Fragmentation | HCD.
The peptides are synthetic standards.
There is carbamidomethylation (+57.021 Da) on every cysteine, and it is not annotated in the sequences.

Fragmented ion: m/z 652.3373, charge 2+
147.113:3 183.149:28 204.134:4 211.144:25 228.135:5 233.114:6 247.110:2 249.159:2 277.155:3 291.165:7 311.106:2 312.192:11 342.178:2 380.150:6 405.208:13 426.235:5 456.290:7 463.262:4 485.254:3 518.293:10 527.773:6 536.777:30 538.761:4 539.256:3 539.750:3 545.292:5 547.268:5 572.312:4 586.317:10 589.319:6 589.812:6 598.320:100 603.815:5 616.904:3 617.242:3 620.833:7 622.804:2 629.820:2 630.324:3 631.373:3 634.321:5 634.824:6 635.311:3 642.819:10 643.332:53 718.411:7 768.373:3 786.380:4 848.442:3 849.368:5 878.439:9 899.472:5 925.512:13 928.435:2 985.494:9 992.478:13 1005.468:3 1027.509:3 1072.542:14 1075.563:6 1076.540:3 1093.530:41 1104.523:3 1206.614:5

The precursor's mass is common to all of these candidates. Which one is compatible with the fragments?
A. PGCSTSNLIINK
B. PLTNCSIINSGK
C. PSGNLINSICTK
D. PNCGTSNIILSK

Answer: B
Match counts for b and y ions: 3 for A, 18 for B, 3 for C and 4 for D.

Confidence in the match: firm
Peak assignments: 147.113 [y1], 183.149 [a2], 204.134 [y2], 211.144 [b2], 228.135 [internal IN], 291.165 [y3], 312.192 [b3], 405.208 [y4], 426.235 [b4], 518.293 [y5], 547.268 [y10^2], 603.815 [y11^2], 631.373 [y6], 643.332 [precursor-18^2], 718.411 [y7], 768.373 [b7-18], 786.380 [b7], 878.439 [y8], 899.472 [b8], 992.478 [y9], 1093.530 [y10], 1206.614 [y11]